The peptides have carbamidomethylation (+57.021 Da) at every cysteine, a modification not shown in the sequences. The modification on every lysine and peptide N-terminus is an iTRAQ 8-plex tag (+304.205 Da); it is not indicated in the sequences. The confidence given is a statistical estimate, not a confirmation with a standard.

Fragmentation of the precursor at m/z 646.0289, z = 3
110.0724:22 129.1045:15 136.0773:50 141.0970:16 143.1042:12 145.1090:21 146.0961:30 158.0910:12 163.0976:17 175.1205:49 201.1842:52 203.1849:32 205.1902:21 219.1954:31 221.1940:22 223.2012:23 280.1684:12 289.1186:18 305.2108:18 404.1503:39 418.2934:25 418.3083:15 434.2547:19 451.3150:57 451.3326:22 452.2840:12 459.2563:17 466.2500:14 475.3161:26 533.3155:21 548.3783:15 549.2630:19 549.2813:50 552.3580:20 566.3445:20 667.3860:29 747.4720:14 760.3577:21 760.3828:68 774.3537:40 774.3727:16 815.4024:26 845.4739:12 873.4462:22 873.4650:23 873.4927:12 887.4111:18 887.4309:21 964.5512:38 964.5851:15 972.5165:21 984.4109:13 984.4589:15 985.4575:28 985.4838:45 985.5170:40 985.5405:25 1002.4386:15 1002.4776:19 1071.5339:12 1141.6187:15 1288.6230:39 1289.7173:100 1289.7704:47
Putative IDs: {"EDPNLVPSITDK": "very strong"}
Chemical formula: C71[13C]14H142N20[15N]2O28; Mass error: -6.5 ppm; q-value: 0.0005; Order not fixed by the main ion series: P3-N4, P7-I9
Matched peaks:
- tag ion, 305.21
- b1+, 434.25
- y1+, 451.32
- b2+, 549.28
- y2+, 566.34
- y3+, 667.39
- b4+, 760.38
- b5+, 873.47
- y6+, 964.55
- b6+, 972.52

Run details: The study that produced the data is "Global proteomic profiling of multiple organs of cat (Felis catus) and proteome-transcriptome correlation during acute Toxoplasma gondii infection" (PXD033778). The sample analysed here came from Felis catus. Protease for the digest: trypsin. The experiment used TripleTOF 5600 as its mass spectrometer.